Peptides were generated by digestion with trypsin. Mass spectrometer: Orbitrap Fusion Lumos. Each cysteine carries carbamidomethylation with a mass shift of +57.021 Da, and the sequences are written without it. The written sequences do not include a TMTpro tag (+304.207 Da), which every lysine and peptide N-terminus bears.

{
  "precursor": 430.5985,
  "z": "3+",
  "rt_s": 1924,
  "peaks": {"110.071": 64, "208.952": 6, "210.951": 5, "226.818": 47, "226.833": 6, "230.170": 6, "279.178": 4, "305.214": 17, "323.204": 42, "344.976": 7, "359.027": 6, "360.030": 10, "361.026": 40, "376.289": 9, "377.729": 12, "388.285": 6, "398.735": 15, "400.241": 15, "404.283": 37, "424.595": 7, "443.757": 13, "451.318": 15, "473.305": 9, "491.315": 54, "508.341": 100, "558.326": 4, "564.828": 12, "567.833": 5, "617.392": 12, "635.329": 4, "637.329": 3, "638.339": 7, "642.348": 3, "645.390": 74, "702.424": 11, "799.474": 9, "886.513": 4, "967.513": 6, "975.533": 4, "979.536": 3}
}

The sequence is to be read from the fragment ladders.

A precursor at m/z 430.5985 with charge 3+ means a neutral mass of 1288.774 Da.

y-ion series, C-terminus onward, starting at 19.018 (water plus a proton):
y1 451.318: +432.300 = K(+304.21)
y2 508.341: +57.023 = G
y4 702.424: +194.083 = maybe G + H; order not shown
y5 799.474: +97.050 = P
y6 886.513: +87.039 = S
From the final y ion to the full peptide (MH+): 403.27 = V with the terminal +304.21

b ions read from the N-terminal end; the starting point is a proton (1.007):
b1 404.283: +403.276 = V with the terminal +304.21
b2 491.315: +87.032 = S
b4 645.390: +154.075 = maybe G + P; order not shown
Last b -> MH+ - H2O (whole peptide): 626.38 = a gap that this step does not resolve

From b 645.390, y 702.424 and the neutral mass: 57.03 = G
From b 645.390, y 508.341 and the neutral mass: 137.06 = H

The match is VSPGHGK (calculated mass 1288.775 Da).

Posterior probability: 99%
Assigned peaks: imm(H) 110.071, whole tag 305.214, y3²⁺ 323.204, a1 376.289, y5²⁺ 400.241, b1 404.283, precursor-H2O³⁺ 424.595, y6²⁺ 443.757, y1 451.318, b2-H2O 473.305, b2 491.315, y2 508.341, a4 617.392, b4 645.390, y4 702.424, y5 799.474, y6 886.513